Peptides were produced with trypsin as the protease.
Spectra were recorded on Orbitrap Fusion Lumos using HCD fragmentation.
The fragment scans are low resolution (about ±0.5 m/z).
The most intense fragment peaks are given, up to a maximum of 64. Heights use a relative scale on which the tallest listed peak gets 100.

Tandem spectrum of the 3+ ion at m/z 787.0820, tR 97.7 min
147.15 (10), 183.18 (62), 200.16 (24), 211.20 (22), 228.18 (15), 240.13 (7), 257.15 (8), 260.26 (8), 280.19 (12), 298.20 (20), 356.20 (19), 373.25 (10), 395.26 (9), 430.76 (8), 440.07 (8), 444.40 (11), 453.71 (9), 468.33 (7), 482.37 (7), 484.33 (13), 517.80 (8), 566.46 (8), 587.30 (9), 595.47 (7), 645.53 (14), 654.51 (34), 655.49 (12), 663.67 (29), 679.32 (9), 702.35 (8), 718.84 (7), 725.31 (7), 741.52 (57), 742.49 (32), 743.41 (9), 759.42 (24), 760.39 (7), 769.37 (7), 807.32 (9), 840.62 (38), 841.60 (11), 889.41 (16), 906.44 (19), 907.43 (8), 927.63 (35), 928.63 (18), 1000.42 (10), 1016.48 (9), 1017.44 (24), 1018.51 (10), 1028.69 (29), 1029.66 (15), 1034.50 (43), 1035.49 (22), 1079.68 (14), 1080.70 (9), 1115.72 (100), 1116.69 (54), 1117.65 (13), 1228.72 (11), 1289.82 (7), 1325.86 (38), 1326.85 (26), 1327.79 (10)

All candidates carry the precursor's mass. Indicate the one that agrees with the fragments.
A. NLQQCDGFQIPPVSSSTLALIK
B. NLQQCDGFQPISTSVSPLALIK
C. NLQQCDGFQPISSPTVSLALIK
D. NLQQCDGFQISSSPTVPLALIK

Chosen: B (NLQQCDGFQPISTSVSPLALIK).

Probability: 99%
Ion assignments:
mz,ion
147.15,y1
260.26,y2
373.25,y3
444.40,y4
654.51,y6
741.52,y7
840.62,y8
927.63,y9
1028.69,y10
1115.72,y11
1228.72,y12
1325.86,y13
663.67,y13 2+
228.18,b2
356.20,b3
484.33,b4
587.30,b5
702.35,b6
759.42,b7
906.44,b8
453.71,b8 2+
1034.50,b9
517.80,b9 2+
566.46,b10 2+
211.20,b2-NH3
889.41,b8-NH3
1016.48,b9-H2O
1017.44,b9-NH3
200.16,a2
655.49,y6 isotope
742.49,y7 isotope
841.60,y8 isotope
907.43,b8 isotope
928.63,y9 isotope
1018.51,b9-NH3 isotope
1029.66,y10 isotope
1035.49,b9 isotope
1116.69,y11 isotope
1326.85,y13 isotope